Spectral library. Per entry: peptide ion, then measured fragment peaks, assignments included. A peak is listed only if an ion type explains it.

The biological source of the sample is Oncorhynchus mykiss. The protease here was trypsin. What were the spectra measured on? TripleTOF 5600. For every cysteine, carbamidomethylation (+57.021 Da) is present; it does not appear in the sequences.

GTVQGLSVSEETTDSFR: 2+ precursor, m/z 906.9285
240.132:23 b3-H2O,258.148:5 b3,369.180:15 b4-NH3,625.301:12 y5,
726.342:20 y6,837.390:7 y7-H2O,855.376:17 y7,984.444:15 y8,
1071.461:98 y9,1170.509:26 y10,1171.530:30 b12-NH3,1257.562:88 y11,
1370.659:17 y12,1409.656:7 y13-H2O,1427.668:100 y13
ID confidence: 0.99

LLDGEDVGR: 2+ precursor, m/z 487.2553
215.106:1 y4-NH3²⁺,227.175:10 b2,232.145:4 y2,314.181:4 y3-NH3,
331.211:9 y3,446.231:6 y4,632.304:22 y6,729.306:3 y7-H2O,
747.329:100 y7,860.402:21 y8
ID confidence: 0.90

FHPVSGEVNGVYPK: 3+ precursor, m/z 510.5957
214.118:10 int. VN,244.166:80 y2,285.136:50 b2,341.180:7 int. PVSG,
382.185:10 b3,407.224:43 y3,481.257:18 b4,563.325:38 y5,
568.284:18 b5,625.308:21 b6,660.340:15 y6-NH3,677.357:58 y6,
736.355:8 b7-H2O,754.359:100 b7,759.401:20 y7-NH3,776.432:16 y7,
853.413:23 b8
ID confidence: 0.99

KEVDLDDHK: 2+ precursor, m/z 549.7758
240.134:31 b2-H2O,241.122:19 b2-NH3,253.093:35 int. DH,258.146:20 b2,
266.164:39 y2-H2O,284.171:52 y2,357.210:12 b3,476.717:16 b8²⁺,
627.322:16 y5,724.330:16 y6-H2O,742.345:55 y6,815.379:81 b7,
823.395:24 y7-H2O,841.414:100 y7,952.450:52 b8,970.460:87 y8
ID confidence: 0.99

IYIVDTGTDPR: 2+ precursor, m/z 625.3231
249.162:41 a2,255.149:5 y2-NH3,272.174:100 y2,277.155:32 b2,
390.242:12 b3,646.316:13 y6,761.343:30 y7,762.405:8 b7,
860.412:34 y8,973.498:47 y9
ID confidence: 0.99